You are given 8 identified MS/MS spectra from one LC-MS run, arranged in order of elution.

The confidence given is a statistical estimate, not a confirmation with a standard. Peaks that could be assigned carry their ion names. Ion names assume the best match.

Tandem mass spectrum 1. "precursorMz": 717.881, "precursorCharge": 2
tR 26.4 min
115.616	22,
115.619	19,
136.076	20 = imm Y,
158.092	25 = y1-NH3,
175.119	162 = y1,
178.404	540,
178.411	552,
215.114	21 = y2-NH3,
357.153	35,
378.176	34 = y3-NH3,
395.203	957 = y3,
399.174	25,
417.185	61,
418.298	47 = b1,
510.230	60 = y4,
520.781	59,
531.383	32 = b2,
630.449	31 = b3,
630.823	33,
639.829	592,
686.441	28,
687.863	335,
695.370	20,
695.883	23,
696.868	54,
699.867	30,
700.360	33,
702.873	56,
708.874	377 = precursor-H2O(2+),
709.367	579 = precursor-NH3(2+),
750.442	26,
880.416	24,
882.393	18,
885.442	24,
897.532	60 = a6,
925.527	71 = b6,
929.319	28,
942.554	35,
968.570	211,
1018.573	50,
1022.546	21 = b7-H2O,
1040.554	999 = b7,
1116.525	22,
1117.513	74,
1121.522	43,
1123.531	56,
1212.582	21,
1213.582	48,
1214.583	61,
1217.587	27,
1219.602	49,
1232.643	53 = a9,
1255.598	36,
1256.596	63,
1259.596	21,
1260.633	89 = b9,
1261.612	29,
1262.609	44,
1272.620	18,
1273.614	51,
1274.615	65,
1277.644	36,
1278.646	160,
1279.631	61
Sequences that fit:
- (tmtpro)-LLVGSEDYGR with a sodium ion in place of a proton (+21.982 Da) (unlocalised) [very likely]
Species: Homo sapiens

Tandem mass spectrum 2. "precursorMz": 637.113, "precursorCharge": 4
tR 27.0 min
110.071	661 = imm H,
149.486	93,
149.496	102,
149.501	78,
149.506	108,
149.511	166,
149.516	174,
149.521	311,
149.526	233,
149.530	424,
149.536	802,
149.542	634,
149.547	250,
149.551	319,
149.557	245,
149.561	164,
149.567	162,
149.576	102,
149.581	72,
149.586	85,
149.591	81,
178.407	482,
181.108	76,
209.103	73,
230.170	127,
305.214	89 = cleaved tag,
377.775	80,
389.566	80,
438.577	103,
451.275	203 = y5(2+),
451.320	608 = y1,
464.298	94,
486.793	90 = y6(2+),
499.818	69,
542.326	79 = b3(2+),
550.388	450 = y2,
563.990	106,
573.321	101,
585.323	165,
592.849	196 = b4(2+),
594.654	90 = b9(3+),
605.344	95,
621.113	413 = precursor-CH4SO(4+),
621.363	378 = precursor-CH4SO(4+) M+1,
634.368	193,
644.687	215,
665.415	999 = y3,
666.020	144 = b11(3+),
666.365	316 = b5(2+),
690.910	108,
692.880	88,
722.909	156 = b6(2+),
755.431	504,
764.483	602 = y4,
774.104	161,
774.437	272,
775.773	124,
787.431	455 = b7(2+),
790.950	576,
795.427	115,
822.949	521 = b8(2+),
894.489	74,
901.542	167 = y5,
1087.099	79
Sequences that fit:
- (tmtpro)-K(tmtpro)W(diox)QTM(ox)IEAHVDVK(tmtpro) [very likely]
Explained intensity: 43%
Species: Homo sapiens

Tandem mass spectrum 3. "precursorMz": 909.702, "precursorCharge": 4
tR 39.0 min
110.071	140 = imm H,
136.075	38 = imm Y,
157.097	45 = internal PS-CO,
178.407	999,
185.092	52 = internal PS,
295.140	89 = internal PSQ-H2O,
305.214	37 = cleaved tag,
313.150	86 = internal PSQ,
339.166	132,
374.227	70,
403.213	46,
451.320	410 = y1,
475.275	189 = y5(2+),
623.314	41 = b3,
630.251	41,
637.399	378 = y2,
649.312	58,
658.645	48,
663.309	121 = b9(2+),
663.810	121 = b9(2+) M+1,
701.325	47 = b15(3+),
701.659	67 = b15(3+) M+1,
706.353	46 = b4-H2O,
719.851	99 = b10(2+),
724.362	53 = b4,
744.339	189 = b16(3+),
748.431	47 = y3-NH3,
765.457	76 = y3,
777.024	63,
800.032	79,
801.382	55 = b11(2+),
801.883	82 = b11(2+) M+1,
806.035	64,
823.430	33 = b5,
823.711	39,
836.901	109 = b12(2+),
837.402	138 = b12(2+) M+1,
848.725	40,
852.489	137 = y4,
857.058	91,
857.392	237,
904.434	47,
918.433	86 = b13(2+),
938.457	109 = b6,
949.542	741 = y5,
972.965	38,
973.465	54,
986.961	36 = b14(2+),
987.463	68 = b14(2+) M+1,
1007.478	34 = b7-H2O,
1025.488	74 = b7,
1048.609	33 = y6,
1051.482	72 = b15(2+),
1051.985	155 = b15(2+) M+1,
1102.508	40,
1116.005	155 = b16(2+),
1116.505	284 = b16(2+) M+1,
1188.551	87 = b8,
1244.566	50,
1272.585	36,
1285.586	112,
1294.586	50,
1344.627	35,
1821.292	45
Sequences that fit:
- (tmtpro)-SC(cam)ATVDSYHLYAYHEEPSATVPSQWK(tmtpro) as its M+1 isotope [near certain]
Explained intensity: 66%
Species: Homo sapiens

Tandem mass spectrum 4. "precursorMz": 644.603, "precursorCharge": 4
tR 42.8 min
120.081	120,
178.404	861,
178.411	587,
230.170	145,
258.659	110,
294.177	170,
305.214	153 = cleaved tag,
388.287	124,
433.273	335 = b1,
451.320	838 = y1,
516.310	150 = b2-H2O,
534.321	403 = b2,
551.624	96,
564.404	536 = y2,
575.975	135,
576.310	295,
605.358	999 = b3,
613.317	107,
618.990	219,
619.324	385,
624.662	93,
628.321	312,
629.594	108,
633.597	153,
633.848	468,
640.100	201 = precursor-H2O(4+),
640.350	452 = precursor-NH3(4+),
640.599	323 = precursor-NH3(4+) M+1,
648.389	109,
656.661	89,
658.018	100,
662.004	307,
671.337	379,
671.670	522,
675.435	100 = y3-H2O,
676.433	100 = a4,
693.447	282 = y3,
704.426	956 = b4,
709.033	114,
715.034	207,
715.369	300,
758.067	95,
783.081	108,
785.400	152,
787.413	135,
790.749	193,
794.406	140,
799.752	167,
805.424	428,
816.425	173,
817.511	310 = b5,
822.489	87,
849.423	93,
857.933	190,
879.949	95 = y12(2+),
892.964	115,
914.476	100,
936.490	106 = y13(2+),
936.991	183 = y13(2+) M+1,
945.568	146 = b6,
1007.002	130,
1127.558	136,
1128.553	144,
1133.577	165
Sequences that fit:
- (tmtpro)-QTAVLQQQVTVNTEELK(tmtpro) with a calcium ion in place of two protons (+37.947 Da); the site is not settled [very likely]
Species: Homo sapiens

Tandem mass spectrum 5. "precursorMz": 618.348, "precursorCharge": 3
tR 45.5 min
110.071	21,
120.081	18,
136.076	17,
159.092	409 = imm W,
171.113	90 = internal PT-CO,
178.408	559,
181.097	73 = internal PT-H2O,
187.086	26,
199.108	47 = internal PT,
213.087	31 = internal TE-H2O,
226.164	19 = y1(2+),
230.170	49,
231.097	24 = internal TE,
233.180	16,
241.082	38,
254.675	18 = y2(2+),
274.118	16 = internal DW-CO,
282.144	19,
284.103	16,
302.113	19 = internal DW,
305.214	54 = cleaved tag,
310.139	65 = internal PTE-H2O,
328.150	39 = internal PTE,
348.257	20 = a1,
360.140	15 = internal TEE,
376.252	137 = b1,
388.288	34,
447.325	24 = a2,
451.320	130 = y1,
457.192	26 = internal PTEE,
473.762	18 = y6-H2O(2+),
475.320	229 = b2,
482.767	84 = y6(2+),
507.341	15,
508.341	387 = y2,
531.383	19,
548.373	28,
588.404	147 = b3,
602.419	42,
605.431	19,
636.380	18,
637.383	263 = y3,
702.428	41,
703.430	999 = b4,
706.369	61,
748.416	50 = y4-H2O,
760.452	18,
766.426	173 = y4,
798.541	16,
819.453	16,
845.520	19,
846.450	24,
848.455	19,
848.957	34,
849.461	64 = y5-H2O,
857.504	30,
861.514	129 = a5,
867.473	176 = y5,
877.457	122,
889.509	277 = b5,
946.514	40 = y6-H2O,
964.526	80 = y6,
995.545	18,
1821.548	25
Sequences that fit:
- (tmtpro)-AVIDWPTEEGK(tmtpro) [near certain]
Explained intensity: 76%
Species: Homo sapiens

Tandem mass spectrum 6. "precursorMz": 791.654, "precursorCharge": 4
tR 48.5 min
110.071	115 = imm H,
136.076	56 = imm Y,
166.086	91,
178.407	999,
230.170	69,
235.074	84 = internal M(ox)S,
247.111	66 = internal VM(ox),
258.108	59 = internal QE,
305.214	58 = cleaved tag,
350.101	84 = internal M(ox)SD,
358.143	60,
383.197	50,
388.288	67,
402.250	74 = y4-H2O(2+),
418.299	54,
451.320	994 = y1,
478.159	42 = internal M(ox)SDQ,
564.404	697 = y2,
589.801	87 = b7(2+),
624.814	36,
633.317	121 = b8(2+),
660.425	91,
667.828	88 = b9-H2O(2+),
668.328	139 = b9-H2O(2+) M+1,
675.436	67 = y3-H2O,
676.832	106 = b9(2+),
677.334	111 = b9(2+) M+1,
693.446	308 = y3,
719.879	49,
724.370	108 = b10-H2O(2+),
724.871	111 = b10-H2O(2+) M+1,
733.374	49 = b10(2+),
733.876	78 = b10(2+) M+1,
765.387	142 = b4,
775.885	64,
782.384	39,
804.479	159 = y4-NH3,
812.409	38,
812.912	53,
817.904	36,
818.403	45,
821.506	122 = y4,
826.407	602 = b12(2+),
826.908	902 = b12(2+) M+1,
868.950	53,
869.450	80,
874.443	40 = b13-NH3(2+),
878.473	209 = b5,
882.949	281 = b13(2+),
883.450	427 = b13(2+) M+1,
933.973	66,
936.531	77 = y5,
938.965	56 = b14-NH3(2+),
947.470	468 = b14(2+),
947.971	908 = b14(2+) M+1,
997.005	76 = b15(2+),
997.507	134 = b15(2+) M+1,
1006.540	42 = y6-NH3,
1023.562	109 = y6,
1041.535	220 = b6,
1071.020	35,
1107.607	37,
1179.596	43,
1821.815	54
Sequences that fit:
- (tmtpro)-C(cam)TQALYHSSIDALEVM(ox)SDQELK(tmtpro) as its M+1 isotope [near certain]
Explained intensity: 80%
Species: Homo sapiens

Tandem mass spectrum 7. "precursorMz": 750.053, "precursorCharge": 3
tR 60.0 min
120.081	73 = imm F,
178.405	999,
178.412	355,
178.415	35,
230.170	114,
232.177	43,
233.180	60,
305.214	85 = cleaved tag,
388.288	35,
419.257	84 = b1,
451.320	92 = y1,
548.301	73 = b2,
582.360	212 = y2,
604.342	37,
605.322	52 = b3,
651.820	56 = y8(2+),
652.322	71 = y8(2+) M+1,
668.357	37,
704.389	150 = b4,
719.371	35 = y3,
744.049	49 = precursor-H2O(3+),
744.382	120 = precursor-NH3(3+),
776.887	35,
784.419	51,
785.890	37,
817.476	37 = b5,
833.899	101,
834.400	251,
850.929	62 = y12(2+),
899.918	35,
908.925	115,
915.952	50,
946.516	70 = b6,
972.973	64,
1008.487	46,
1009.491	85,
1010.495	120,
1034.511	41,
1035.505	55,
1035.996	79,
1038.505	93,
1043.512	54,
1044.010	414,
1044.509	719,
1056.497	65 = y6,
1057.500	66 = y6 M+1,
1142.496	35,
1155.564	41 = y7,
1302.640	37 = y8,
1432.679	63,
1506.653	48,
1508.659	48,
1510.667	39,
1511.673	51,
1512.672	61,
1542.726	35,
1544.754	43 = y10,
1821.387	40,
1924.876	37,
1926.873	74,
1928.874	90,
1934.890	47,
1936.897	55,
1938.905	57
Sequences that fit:
- (tmtpro)-NEGVIEFVSYSDMK(tmtpro) with a sodium ion in place of a proton (+21.982 Da) (unlocalised) [very likely]
Species: Homo sapiens

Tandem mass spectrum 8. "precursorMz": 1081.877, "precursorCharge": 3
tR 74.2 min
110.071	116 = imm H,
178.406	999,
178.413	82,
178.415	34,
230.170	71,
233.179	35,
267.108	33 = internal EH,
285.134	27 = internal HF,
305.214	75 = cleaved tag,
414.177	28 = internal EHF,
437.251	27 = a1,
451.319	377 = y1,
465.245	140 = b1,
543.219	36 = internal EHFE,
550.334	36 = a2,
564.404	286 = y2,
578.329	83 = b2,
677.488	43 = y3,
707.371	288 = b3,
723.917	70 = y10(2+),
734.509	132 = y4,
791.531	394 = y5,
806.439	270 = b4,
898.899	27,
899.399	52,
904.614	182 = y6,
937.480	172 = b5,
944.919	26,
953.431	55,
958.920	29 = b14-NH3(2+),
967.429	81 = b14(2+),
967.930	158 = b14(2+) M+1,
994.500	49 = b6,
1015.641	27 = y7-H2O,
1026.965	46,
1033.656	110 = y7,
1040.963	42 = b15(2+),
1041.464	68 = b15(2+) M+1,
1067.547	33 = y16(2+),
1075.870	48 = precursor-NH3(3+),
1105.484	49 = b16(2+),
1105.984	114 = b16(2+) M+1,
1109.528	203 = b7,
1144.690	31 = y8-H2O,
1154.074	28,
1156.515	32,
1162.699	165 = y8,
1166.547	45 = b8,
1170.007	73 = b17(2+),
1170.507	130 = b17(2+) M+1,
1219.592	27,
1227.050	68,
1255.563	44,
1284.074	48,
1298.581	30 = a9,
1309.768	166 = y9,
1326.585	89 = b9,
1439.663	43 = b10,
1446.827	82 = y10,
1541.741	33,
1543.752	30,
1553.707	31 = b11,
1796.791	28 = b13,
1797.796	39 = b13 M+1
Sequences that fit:
- (tmtpro)-C(cam)IEVMGDGC(cam)LNNEHFEELGGILK(tmtpro) as its M+1 isotope [very likely]
Explained intensity: 73%
Species: Homo sapiens

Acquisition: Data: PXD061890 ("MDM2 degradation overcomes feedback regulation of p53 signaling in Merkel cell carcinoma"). The sample material stems from Homo sapiens. Enzyme: trypsin. Instrument: Orbitrap Fusion Lumos (fragmentation by HCD).